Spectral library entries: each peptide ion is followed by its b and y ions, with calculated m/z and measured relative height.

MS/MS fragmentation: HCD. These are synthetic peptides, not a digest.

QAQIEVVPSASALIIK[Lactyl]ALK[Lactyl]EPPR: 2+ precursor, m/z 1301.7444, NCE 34
175.12	37 "y1"
200.10	31 "b2"
328.16	87 "b3"
369.22	97 "y3"
441.25	23 "b4"
570.29	24 "b5"
669.36	20 "b6"
1835.06	100 "y16"

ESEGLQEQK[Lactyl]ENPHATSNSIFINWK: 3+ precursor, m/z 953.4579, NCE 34
147.11	90 "y1"
217.08	45 "b2"
333.19	99 "y2"
447.24	100 "y3"
560.32	52 "y4"
707.39	61 "y5"
709.36	37 "y12(2+)"
1209.63	68 "y10"

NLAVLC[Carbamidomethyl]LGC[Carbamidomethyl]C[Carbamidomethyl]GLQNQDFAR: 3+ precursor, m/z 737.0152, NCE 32
175.12	86 "y1"
228.13	100 "b2"
246.16	32 "y2"
299.17	71 "b3"
393.22	34 "y3"
398.24	12 "b4"
508.25	24 "y4"
511.32	8 "b5"
636.31	45 "y5"
671.35	14 "b6"
750.35	52 "y6"
784.44	4 "b7"
878.41	54 "y7"
906.40	14 "y15(2+)"
955.94	12 "y16(2+)"
991.50	53 "y8"
1048.52	31 "y9"
1208.55	20 "y10"
1218.54	8 "b11"
1368.58	1 "y11"
1425.60	11 "y12"

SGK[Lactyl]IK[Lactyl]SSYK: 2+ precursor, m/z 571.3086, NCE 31
145.06	13 "b2"
147.11	19 "y1"
310.18	12 "y2"
345.18	100 "b3"
397.21	15 "y3"
399.22	5 "y6(2+)"
458.26	8 "b4"
484.24	41 "y4"
498.26	1 "b8(2+)"
499.28	22 "y7(2+)"
527.79	2 "y8(2+)"
658.38	3 "b5"
684.36	71 "y5"
745.41	1 "b6"
797.44	75 "y6"
832.44	1 "b7"
997.56	4 "y7"
1054.58	1 "y8"